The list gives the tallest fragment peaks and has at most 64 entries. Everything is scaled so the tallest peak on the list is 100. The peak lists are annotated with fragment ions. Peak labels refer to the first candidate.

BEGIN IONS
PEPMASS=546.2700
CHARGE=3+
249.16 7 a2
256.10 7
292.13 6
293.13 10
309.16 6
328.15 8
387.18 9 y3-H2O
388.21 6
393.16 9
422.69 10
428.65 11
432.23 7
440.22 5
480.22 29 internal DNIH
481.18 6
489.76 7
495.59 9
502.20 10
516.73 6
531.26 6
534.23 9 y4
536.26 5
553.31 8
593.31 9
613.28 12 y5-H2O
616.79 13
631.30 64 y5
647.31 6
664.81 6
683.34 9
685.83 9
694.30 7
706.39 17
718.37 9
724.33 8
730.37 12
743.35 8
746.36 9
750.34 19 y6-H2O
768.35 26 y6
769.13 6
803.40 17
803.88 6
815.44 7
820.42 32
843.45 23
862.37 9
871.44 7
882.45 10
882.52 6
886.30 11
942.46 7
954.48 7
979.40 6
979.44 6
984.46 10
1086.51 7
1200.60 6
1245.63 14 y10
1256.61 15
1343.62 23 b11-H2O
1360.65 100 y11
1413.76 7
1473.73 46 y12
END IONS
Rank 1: YLDNIHLHPEEEK
Confidence in the match: 0.99
Chemical formula: C73H109N19O24 | Precursor mass error: -0.7 ppm | Explained intensity: 43% | Backbone bonds with an ion: 6 of 12 | From protein: UBX domain-containing protein 6 (UBXN6, Q9BZV1) | Organism: Homo sapiens | Precursor neutral mass: 1635.788 Da | Order taken from the database: N4-L7, E10-K13

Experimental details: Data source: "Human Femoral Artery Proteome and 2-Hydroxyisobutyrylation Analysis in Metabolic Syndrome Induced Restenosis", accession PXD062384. The sample derives from Homo sapiens. For digestion, trypsin was used. Acquisition was done on timsTOF Pro. Fragment peaks have been charge-reduced to 1+ wherever their charge could be determined.